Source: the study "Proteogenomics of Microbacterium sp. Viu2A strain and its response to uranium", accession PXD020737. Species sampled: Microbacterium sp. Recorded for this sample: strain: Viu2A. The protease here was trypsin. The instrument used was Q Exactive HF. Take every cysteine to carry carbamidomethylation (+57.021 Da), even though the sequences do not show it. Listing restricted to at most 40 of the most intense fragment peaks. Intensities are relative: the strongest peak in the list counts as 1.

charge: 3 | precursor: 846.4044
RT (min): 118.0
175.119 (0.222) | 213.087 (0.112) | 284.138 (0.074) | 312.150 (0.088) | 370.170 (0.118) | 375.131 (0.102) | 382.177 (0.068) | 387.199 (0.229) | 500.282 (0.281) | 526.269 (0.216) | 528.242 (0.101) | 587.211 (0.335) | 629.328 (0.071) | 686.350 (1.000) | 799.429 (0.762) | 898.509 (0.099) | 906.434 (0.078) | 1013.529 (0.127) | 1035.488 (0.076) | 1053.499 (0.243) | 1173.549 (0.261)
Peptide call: SGPASQPWLEPDVCDVIGELPDR [99%]
Modifications: only the fixed ones; Calculated mass: 2536.1904 Da; Precursor mass error: +0.4 ppm; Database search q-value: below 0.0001
Assignments:
mz,ion
175.119,y1+
213.087,int PD
284.138,int PW
370.170,y3-NH3+
375.131,int DVC
382.177,b5-H2O+
387.199,y3+
500.282,y4+
526.269,int PWLE
528.242,b6+
587.211,int PDVCD
629.328,y5+
686.350,y6+
799.429,y7+
898.509,y8+
1013.529,y9+
1035.488,b10-H2O+
1053.499,b10+
1173.549,y10+